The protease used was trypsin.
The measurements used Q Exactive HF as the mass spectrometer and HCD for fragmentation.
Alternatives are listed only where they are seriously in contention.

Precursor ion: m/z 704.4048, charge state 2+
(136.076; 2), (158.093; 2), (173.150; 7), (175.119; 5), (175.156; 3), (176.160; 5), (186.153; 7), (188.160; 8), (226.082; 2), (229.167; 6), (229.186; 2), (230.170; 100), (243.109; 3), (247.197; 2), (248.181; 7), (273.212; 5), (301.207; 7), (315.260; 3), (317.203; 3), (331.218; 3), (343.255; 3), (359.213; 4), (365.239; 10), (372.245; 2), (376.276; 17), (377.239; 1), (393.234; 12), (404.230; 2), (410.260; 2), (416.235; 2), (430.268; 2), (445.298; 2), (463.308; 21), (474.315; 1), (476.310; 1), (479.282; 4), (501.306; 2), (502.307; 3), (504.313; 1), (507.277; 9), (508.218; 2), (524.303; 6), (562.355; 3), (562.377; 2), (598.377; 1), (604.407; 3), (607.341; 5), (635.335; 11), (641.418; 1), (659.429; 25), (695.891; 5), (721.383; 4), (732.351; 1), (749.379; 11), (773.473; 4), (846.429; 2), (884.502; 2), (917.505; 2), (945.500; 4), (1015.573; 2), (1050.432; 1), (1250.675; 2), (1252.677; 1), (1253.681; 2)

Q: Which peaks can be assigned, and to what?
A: y(1) +K(+229.16) = 376.276; y(2) +S = 463.308; y(3) +V = 562.377; y(4) +P = 659.429; y(5) +N = 773.473; y(7) +NQ = 1015.573; b(1) +(+229.16)-Y = 393.234; b(2) +N = 507.277; b(3) +Q = 635.335; b(4) +N = 749.379; b(5) +P = 846.429; b(6) +V = 945.500; y(2)-H2O = 445.298; y(4)-H2O = 641.418; y(6)-NH3 = 884.502; b(4)-NH3 = 732.351; a(1) = 365.239; a(2) = 479.282; a(3) = 607.341; a(4) = 721.383; a(6) = 917.505; parent-NH3++ = 695.891; imm(Y) = 136.076; intact tag = 230.170

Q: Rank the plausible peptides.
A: (+229.16)-YNQNPVSK(+229.16)
Confidence in the match: 99%

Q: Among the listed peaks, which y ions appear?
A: y1, y2, y3, y4, y5 and y7.